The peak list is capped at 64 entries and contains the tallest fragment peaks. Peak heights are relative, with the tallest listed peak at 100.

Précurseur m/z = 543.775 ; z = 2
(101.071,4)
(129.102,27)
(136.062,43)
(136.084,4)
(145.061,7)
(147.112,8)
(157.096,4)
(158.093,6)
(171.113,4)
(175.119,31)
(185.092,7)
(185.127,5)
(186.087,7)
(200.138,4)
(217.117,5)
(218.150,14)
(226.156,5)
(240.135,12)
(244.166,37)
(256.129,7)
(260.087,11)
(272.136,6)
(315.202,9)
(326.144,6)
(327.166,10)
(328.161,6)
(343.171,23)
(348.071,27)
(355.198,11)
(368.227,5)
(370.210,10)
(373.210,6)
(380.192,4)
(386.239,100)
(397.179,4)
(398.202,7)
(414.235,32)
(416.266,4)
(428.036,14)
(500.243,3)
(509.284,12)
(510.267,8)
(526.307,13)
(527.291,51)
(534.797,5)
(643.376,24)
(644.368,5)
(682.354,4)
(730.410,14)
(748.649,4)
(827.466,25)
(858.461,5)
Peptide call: SGDPSPSSPKK
Chance of being right: 90%
Also possible: SGDPSPSSKPK, probability 10%
These differ by one swap of neighbours.
Modifications: none
Molecular formula: C45H75N13O18
Calculated monoisotopic mass: 1085.5353 Da
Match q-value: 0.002
Protein match: RNA polymerase sigma factor SigA (sigA, B2UM02)
Protein positions: 4-14
Precursor neutral mass: 1085.535 Da
Order taken from the database: S1-G2, P6-K10
Fragment matches for the leading candidate: y1-H2O 129.102, b2 145.061, y1 147.112, b3 260.087, y8++ 414.235, y6 643.376, y7 730.410, y8 827.466

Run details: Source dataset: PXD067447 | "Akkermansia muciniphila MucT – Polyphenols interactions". The analysed material came from Akkermansia muciniphila ATCC BAA-835. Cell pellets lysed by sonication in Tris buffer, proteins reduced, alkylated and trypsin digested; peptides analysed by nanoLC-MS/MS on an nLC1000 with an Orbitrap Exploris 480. Conditions of this sample: strain: MucT (ATCC BAA-835); material: cells; medium: basal medium; treatment: vehicle control; time: 21 h. Proteins were subjected to digestion with trypsin. Fragment spectra were generated by HCD and measured on Orbitrap Exploris 480.